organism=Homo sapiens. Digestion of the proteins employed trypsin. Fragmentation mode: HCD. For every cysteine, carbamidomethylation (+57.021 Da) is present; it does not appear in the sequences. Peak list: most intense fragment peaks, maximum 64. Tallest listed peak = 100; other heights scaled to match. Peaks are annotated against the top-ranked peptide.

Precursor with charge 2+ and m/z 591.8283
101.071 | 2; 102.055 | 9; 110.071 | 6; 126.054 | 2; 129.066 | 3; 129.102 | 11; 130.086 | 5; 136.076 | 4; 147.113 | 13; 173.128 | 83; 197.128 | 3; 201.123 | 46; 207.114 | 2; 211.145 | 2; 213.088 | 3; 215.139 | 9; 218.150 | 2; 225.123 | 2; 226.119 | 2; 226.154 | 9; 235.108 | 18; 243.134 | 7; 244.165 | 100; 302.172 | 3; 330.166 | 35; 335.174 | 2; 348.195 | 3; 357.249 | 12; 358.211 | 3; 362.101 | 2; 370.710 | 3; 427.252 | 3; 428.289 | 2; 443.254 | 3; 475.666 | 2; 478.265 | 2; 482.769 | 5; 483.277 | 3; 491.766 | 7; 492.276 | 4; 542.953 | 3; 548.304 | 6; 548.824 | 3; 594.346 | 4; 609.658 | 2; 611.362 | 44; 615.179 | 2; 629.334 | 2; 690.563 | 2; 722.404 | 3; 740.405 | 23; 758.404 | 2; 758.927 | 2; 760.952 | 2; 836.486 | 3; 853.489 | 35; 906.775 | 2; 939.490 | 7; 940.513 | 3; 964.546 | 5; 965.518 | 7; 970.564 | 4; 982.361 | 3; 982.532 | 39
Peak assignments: y1 +K at 147.113, y2 +P at 244.165, y3 +N at 358.211, y5 +PR at 611.362, y6 +E at 740.405, y6^2 at 370.710, y7 +I at 853.489, y7^2 at 427.252, y8 +E at 982.532, y8^2 at 491.766, b2 +SL at 201.123, b3 +E at 330.166, b4 +I at 443.254, b8 at 939.490, y1-H2O at 129.102, y1-NH3 at 130.086, y2-H2O at 226.154, y8-H2O^2 at 482.769, a2 at 173.128, a3 at 302.172, int LE-CO at 215.139, int LE-H2O at 225.123, int LE at 243.134, imm. E at 102.055
Top candidate: SLEIEPRNPK, 99%
Molecular formula: C51H87N15O17
Precursor mass error: +1.4 ppm
Bond coverage: 7 of 9
From protein: Son of sevenless homolog 1 (SOS1, Q07889)
Location: 1013-1022
Observed mass: 1181.642 Da
Residues the ladder does not order: S1-L2, P6-R7